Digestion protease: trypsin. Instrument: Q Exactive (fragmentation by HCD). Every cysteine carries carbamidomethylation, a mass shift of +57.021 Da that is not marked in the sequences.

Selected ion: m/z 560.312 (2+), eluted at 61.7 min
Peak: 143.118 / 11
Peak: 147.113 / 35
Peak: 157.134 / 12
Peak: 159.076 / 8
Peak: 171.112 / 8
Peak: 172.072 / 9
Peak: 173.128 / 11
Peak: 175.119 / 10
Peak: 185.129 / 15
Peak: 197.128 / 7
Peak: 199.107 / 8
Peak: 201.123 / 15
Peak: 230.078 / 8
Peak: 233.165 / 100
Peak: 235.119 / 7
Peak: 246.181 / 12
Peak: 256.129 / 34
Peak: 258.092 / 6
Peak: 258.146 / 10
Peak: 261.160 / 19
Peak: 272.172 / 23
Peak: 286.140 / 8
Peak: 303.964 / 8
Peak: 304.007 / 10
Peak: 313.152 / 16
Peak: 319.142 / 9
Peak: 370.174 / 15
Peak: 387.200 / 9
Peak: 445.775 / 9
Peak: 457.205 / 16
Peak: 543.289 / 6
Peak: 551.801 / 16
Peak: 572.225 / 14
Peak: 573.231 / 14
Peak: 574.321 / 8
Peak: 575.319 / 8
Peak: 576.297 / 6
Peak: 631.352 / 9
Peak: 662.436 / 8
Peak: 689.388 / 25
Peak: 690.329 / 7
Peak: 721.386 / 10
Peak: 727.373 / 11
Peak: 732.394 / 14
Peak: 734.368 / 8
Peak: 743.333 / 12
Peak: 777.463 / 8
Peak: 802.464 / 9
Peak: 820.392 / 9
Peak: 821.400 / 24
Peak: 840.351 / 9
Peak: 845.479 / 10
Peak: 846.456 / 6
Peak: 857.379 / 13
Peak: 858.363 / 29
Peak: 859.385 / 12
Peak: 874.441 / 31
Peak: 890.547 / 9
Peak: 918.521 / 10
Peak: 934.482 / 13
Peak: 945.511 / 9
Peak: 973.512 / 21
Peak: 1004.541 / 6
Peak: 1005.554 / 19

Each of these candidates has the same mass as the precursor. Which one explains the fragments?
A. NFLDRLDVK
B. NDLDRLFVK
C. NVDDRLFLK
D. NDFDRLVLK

B, sequence NDLDRLFVK.

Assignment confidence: almost certain
Fragment assignments:
147.113 → y1
874.441 → b7
973.512 → b8
551.801 → p-NH3^2
246.181 → y2
727.373 → b6
945.511 → a8
445.775 → y7^2
890.547 → y7
662.436 → y5
230.078 → b2
777.463 → y6